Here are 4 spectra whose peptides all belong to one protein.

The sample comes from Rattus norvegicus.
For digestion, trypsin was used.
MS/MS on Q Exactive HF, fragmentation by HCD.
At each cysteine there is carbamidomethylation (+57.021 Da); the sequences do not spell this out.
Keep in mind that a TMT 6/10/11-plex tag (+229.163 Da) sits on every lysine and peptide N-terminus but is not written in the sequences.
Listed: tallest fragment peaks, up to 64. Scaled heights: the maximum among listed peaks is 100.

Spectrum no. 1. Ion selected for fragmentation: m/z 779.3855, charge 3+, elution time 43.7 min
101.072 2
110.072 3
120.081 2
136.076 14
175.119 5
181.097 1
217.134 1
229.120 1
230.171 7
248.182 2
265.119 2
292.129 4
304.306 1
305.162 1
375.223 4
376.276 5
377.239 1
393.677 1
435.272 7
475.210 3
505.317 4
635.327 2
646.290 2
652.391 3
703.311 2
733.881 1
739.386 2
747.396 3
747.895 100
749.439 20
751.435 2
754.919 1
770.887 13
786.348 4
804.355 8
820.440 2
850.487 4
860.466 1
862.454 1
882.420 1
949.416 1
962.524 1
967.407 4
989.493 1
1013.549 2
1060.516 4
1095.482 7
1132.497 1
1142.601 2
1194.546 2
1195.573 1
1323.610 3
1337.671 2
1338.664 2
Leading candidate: DN(+0.98)ADGTYQVEYTPFEK
Confidence: 90%
Peak labels: imm Q at 101.072, imm F at 120.081, imm Y at 136.076, whole tag at 230.171, y4++ at 375.223, y1 at 376.276, y2 at 505.317, b4 at 646.290, y3 at 652.391, b5 at 703.311, y4 at 749.439, b6-H2O at 786.348, b6 at 804.355, y5 at 850.487, b7-H2O at 949.416, y6 at 1013.549, b8 at 1095.482, y7 at 1142.601, b9 at 1194.546

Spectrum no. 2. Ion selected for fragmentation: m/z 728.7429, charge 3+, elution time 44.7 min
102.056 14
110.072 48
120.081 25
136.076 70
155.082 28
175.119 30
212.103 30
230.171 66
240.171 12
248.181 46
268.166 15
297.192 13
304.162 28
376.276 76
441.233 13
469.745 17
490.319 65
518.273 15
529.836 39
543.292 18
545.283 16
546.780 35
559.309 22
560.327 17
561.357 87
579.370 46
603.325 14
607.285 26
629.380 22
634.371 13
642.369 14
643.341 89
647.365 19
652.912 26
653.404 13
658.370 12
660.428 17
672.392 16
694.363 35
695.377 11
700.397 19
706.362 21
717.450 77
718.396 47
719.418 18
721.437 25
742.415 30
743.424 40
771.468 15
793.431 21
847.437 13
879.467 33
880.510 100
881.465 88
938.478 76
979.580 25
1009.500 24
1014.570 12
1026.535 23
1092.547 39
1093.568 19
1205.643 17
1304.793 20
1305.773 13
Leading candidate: SGSVSAYGPGLVYGVANK
Confidence: 99%
Peak labels: imm Y at 136.076, internal GP at 155.082, internal GPG at 212.103, whole tag at 230.171, internal PGL at 268.166, y1 at 376.276, y2 at 490.319, b4 at 560.327, y3 at 561.357, b5 at 647.365, y4 at 660.428, y5 at 717.450, b6 at 718.396, y6 at 880.510, b7 at 881.465, b8 at 938.478, y7 at 979.580, b10 at 1092.547, b11 at 1205.643

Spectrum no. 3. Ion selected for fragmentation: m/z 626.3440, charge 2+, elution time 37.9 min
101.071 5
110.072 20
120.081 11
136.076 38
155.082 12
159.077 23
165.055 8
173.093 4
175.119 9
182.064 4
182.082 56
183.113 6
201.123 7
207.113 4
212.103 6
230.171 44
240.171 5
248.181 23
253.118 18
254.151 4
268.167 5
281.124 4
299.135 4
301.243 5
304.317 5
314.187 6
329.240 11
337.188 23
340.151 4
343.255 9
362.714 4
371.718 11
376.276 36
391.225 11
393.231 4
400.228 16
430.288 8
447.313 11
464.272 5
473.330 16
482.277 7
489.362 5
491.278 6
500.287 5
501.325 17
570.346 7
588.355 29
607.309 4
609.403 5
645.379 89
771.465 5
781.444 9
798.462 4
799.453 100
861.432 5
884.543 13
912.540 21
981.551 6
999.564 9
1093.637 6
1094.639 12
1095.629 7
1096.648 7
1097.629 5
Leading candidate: VTASGPGLSAY
Confidence: 99%
Peak labels: imm Y at 136.076, internal GP at 155.082, internal AS at 159.077, internal TA at 173.093, y1 at 182.082, internal LS-H2O at 183.113, internal LS at 201.123, internal GPG at 212.103, whole tag at 230.171, y2 at 253.118, internal PGL at 268.167, internal SGPG at 299.135, a1 at 301.243, b1 at 329.240, y3 at 340.151, b2 at 430.288, a3 at 473.330, b3 at 501.325, b4-H2O at 570.346, b4 at 588.355, y6 at 607.309, b5 at 645.379, b7-H2O at 781.444, b7 at 799.453, a8 at 884.543, b8 at 912.540, b9-H2O at 981.551, b9 at 999.564

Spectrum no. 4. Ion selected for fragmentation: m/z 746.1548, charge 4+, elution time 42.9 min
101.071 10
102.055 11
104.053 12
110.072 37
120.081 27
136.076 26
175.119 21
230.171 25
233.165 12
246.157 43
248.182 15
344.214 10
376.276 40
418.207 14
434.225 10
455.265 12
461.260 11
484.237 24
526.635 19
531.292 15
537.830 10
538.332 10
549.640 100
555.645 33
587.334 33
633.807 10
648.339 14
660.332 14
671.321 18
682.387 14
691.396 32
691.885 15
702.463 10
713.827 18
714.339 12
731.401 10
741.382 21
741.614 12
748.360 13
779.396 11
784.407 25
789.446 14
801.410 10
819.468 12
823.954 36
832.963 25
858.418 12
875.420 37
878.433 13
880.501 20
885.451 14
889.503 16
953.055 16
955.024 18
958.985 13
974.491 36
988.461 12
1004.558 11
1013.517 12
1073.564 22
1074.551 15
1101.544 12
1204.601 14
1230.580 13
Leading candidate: KN(+0.98)GNHVANSPVSIMVVQSEIGDAR
Confidence: 85%
Peak labels: imm Q at 101.071, imm E at 102.055, imm M at 104.053, imm H at 110.072, y1 at 175.119, whole tag at 230.171, y2 at 246.157, y4 at 418.207, b9+++ at 461.260, b11+++ at 526.635, y5 at 531.292, b12+++ at 555.645, y6 at 660.332, b9-H2O++ at 682.387, b2 at 702.463, b10-NH3++ at 731.401, b11++ at 789.446, b12-H2O++ at 823.954, b12++ at 832.963, y8 at 875.420, b13-H2O++ at 880.501, b13++ at 889.503, b14++ at 955.024, y9 at 974.491, b15++ at 1004.558, y10 at 1073.564, y11 at 1204.601

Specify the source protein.
Filamin B (Flnb, A0A0G2JXT8).